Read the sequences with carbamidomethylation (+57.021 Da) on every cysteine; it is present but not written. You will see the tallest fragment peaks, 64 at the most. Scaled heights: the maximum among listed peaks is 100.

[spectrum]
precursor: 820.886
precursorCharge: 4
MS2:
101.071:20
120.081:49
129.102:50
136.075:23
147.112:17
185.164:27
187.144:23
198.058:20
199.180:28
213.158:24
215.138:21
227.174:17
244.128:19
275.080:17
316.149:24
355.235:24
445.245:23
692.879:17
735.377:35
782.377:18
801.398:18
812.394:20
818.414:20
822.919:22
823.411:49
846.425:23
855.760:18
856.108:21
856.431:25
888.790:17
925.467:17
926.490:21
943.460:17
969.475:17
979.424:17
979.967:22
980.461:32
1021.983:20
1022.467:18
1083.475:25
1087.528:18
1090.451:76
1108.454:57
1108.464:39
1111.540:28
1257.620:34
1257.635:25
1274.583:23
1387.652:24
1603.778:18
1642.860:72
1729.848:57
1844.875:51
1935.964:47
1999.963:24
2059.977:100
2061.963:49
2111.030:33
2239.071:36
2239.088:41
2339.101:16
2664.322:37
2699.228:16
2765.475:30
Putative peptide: MM[+15.9949]VDKDGDVTITNDGATILSMMDVDHQIAK (50%); or M[+15.9949]MVDKDGDVTITNDGATILSMMDVDHQIAK (40%)
The site of the modification is ambiguous.
Source protein: T-complex protein 1 subunit epsilon (Cct5, P80316)
Protein's organism: Mus musculus
Peak assignments (first sequence): 101.071 Imm-Q | 129.102 y1-H2O+ | 147.112 y1+ | 316.149 int DVT | 445.245 int ILSM | 801.398 y14++ | 856.431 y16-H2O++ | 925.467 y8+ | 979.967 y18++ | 980.461 y18++ M+1 | 1021.983 y19-NH3++ | 1090.451 b10-H2O+ | 1108.464 b10+ | 1274.583 y11+ | 1387.652 y12+ | 1729.848 y16+ | 1844.875 y17+ | 2059.977 y19+

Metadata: Species in the dataset: Homo sapiens and Mus musculus. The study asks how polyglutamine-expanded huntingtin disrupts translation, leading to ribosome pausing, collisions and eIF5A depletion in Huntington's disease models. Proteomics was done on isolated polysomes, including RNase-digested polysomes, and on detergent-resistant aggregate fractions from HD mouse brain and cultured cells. Polysome or detergent-resistant aggregate proteins precipitated with methanol-chloroform, reduced, alkylated and trypsin digested in urea. Peptides were separated by nanoLC on a C18 EASY-Spray column and analysed by data-dependent MS/MS on a Q Exactive Plus or Orbitrap Elite. Experimental condition: method: HCD, Orbitrap MS/MS peak list (MaxQuant). Digestion enzyme: trypsin. Processing: isotope clusters collapsed and converted to charge 1; other peaks left as measured.